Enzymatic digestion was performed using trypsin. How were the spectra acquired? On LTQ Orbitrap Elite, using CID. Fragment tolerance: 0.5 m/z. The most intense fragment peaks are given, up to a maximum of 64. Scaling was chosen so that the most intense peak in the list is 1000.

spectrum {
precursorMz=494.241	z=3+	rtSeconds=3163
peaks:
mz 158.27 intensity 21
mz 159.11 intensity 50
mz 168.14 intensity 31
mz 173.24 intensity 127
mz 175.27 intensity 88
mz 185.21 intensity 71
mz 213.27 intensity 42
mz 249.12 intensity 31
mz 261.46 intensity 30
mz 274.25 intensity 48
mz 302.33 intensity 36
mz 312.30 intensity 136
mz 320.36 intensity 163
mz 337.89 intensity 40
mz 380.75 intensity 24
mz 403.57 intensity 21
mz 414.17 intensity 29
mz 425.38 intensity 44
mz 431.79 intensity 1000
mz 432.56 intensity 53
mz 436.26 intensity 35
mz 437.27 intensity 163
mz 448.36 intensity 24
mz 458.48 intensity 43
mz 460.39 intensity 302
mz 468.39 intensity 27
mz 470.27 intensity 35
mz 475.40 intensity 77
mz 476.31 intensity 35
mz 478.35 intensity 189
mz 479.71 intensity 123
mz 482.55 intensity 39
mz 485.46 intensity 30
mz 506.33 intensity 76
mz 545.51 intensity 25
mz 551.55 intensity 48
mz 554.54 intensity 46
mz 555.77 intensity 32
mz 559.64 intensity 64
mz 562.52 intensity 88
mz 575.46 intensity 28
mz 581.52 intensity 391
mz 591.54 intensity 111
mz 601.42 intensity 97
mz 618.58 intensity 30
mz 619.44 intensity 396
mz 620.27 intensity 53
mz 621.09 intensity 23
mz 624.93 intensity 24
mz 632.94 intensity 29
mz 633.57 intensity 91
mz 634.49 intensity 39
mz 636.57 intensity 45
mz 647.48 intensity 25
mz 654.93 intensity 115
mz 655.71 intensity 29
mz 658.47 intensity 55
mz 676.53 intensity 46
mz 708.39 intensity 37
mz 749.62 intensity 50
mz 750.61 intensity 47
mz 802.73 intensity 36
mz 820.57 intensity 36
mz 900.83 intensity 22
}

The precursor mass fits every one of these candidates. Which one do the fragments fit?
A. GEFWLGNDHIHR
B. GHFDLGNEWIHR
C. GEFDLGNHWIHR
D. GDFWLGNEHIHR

D, that is, GDFWLGNEHIHR. Totals of matched b and y ions: 7 for A, 4 for B, 9 for C and 14 for D.

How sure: 99%
Interpreted peaks:
* 175.27 = y1
* 312.30 = y2
* 425.38 = y3
* 562.52 = y4
* 431.79 = y7^2+
* 581.52 = y9^2+
* 654.93 = y10^2+
* 437.27 = y10^3+
* 173.24 = b2
* 506.33 = b4
* 619.44 = b5
* 676.53 = b6
* 460.39 = b8^2+
* 158.27 = y1-NH3
* 601.42 = b5-H2O
* 658.47 = b6-H2O
* 478.35 = a4
* 620.27 = b5 isotope